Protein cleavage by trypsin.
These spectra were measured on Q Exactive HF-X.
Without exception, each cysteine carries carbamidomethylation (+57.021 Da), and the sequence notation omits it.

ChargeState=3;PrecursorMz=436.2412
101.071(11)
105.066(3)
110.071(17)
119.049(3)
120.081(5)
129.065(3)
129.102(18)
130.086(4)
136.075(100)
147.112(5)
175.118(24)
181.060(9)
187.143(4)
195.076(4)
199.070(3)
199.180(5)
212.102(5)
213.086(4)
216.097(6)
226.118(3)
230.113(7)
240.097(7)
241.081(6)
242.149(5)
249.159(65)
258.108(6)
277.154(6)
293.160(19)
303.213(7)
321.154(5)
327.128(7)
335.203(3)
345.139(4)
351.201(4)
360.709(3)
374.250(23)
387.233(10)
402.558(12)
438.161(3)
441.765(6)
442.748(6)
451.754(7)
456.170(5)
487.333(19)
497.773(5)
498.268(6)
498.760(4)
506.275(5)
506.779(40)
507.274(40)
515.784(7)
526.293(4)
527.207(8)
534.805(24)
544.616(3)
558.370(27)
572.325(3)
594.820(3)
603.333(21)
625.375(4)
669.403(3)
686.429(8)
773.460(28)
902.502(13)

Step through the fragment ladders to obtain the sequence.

The precursor m/z of 436.2412 at charge 3+ translates to a neutral mass of 1305.702 Da.

y series from the C-terminal end, starting value H2O + H+ (19.018):
y1 175.118: +156.100 = R
y2 303.213: +128.095 = K
y3 374.250: +71.037 = A
y4 487.333: +113.083 = L/I
y5 558.370: +71.037 = A
y6 686.429: +128.059 = Q
y7 773.460: +87.031 = S
y8 902.502: +129.042 = E
Final y -> MH+: 404.21 = an unassigned stretch

So far the sequence reads <404.21>ESQALAKR, with masses in place of the unread parts. Any L could be I.

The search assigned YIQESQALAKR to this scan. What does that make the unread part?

- YIQ: calculated 404.206, observed 404.21
Whole peptide: calculated 1305.704 Da, measured 1305.702.

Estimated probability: 99%
Assignments: immonium Q 101.071; immonium Y 136.075; y1 175.118; int. SQ 216.097; int. QE-CO 230.113; int. QE-H2O 240.097; int. IQ 242.149; a2 249.159; int. QE 258.108; b2 277.154; y2 303.213; int. QES-H2O 327.128; y6-NH3^2 335.203; int. QES 345.139; y3 374.250; y7^2 387.233; y8-H2O^2 442.748; y8^2 451.754; y4 487.333; y9-H2O^2 506.779; y9-NH3^2 507.274; y9^2 515.784; y5 558.370; y10^2 572.325; y6-NH3 669.403; y6 686.429; y7 773.460; y8 902.502